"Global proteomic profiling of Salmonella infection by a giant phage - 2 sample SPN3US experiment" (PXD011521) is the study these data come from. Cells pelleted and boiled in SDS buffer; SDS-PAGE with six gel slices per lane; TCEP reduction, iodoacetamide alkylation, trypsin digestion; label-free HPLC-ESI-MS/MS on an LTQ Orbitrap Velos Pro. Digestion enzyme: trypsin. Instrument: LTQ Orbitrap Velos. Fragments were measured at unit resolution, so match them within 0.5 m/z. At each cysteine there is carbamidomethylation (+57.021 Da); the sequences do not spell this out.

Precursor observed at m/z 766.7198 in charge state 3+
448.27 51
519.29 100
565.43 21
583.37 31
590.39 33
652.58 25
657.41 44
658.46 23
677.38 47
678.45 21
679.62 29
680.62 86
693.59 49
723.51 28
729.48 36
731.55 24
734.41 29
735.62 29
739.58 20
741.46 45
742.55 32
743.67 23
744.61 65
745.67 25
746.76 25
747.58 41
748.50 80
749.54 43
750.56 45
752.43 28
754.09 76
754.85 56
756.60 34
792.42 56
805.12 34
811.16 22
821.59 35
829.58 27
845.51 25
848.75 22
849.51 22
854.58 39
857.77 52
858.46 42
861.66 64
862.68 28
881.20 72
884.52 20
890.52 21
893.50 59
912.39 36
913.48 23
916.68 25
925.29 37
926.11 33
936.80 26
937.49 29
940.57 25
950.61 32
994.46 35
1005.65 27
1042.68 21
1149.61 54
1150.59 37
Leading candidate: VVILSAGTGNPFFTTDSAACLR picked at isotope +1 - moderate; or VVILSAGTGN[Deamidated]PFFTTDSAACLR - very low
Observed mass: 2297.138 Da (M+1 peak)
Peak labels, taking the likeliest candidate:
y3	448.27
y4	519.29
b6-18	565.43
b6	583.37
y5	590.39
b13^2	652.58
y6	677.38
y6 isotope	678.45
y12^2	693.59
b8-18	723.51
b8	741.46
b15-18^2	744.61
y13^2	750.56
y7	792.42
b16^2	811.16
y15^2	829.58
b17-18^2	845.51
b17^2	854.58
a10 or y17-18^2	884.52
y8 or y17^2	893.50
b19-18^2	916.68
y9	994.46
b20^2	1005.65